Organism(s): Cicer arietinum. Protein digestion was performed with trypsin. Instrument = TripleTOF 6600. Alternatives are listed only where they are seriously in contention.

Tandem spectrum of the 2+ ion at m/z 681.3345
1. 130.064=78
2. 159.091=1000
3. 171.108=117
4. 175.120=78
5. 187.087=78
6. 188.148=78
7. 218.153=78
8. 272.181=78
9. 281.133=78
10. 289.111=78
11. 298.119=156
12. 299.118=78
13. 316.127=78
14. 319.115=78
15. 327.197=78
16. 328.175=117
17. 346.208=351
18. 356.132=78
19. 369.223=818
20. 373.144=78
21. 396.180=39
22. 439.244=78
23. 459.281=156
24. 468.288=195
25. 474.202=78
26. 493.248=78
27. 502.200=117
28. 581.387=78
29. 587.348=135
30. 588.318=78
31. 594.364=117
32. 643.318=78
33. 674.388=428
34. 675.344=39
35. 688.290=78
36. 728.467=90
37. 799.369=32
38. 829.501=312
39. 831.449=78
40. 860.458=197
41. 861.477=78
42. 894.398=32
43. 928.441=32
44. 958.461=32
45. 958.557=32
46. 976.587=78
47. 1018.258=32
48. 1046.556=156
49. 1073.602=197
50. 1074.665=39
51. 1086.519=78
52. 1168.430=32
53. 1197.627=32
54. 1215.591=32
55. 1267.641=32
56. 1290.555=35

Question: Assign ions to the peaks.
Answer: 159.091 Imm-W | 674.388 y(8) | 346.208 y(4) | 860.458 y(9) | 298.119 b(2)-H2O | 1046.556 y(10) | 587.348 y(7) | 502.200 b(3) | 218.153 y(2) | 316.127 b(2) | 688.290 b(4) | 1215.591 y(11)-NH3

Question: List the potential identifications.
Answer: (+42.01)-SWWWSGAIGAAK
Conf.: 99%

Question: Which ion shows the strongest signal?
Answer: That's Imm-W at m/z 159.091, in other words the immonium ion of tryptophan.